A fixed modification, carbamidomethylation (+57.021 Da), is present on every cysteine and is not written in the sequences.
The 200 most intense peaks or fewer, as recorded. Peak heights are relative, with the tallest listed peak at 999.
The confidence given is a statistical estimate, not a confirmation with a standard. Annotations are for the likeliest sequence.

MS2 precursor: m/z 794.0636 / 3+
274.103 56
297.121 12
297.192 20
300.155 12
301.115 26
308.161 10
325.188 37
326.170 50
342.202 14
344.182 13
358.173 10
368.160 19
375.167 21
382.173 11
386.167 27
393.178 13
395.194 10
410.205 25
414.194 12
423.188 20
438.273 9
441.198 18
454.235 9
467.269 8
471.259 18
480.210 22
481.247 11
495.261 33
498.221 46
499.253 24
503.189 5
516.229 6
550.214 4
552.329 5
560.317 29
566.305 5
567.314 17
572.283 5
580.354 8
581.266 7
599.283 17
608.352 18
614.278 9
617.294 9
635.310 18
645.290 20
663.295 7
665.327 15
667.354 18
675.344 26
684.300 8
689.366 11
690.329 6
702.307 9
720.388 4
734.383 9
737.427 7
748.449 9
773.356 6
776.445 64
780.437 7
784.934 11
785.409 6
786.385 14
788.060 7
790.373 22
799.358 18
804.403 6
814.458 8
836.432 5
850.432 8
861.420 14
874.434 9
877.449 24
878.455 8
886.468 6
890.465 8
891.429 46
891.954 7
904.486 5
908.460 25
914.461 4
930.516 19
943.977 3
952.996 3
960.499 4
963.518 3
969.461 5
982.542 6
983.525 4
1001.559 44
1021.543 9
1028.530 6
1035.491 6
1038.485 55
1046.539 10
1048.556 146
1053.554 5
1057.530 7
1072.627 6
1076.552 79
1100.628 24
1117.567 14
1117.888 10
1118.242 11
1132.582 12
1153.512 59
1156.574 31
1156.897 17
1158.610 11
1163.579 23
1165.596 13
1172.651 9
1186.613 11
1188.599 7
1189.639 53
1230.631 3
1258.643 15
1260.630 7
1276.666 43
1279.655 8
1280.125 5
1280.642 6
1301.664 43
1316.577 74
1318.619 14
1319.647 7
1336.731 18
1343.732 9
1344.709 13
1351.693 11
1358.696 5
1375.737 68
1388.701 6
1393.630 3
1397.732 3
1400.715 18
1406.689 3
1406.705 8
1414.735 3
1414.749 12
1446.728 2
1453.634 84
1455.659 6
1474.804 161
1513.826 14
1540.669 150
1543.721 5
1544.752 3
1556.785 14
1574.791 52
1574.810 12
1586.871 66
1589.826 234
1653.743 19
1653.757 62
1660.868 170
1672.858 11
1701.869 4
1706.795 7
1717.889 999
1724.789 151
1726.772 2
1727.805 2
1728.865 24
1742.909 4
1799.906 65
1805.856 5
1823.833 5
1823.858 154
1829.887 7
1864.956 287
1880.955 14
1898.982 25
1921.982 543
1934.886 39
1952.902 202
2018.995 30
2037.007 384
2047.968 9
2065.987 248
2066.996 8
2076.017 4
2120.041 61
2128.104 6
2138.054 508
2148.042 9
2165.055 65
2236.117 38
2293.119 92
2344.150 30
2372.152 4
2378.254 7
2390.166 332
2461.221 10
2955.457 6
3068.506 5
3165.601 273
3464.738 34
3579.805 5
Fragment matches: y16 1717.889, y18 1921.982, y20 2138.054, y19 2037.007, y17 1864.956, y14 1589.826, y15 1660.868, y13 1474.804, y9 1048.556, y12 1375.737, y20-H2O 2120.041, internal TDG 274.103, b3-H2O 326.170, b5-H2O 498.221, y11 1276.666, y19-H2O 2018.995, y10 1163.579, b6-H2O 645.290, b4-H2O 441.198, y5 665.327, y7-NH3 861.420, y21-NH3++ 1117.567, b3 344.182, internal IDA 300.155, b7-H2O 702.307, precursor-H2O+++ 788.060, b6 663.295, b5 516.229, y6-NH3 804.403, y8-NH3 960.499
Interpretation: ELTDGFGADVVIDAVGRPETYR
Confidence: 99%
Modifications: none; Elemental formula: C104H162N28O36; Calculated monoisotopic mass: 2379.1707 Da; Explained intensity: 48%; Cleavages seen: 13 of 21; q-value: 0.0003; Observed mass: 2379.169 Da

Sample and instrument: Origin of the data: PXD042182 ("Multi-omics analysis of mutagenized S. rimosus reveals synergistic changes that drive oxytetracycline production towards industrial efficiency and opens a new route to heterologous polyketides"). organism=Streptomyces rimosus subsp. rimosus. Experimental condition: material: cells. The proteins had been digested by trypsin. The mass spectrometer was Q Exactive HF. Processing: isotope clusters collapsed and converted to charge 1; other peaks left as measured.